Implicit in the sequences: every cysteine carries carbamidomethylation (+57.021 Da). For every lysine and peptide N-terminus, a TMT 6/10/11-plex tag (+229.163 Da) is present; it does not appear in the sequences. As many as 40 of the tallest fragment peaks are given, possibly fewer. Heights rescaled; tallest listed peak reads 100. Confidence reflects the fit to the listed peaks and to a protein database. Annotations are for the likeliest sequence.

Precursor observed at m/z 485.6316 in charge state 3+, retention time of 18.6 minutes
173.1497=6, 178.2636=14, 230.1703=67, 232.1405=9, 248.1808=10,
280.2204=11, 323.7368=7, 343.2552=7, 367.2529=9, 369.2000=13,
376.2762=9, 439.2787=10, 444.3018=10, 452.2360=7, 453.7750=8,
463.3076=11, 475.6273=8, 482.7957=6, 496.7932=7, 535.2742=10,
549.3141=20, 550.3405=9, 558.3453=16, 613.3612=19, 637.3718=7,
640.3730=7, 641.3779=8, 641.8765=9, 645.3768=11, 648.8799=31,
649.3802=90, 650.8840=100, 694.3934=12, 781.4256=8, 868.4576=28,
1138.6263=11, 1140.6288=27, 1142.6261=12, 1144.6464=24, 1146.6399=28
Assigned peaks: 376.2762: y1, 463.3076: y2, 550.3405: y3, 637.3718: y4, 694.3934: y5, 781.4256: y6, 868.4576: y7, 496.7932: b6^2, 230.1703: tag ion
First choice: KSSGSSSK (0.90)
Mass error: +1.4 ppm; Explained intensity: 22%; Source protein: Heterochromatin protein 1-binding protein 3 (Hp1bp3, G3I486); Position in protein: 526-533; Neutral mass: 1453.873 Da; Order not fixed by the main ion series: none

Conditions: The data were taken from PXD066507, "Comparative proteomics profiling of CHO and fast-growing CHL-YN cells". Derived from Cricetulus griseus. The sample: tmt channels: CHO-K1-IgG cells, CHL-YN-IgG cells, lung tissue (triplicates); fraction: 12. Cleaved with trypsin. Which instrument and fragmentation? Orbitrap Fusion Lumos and HCD.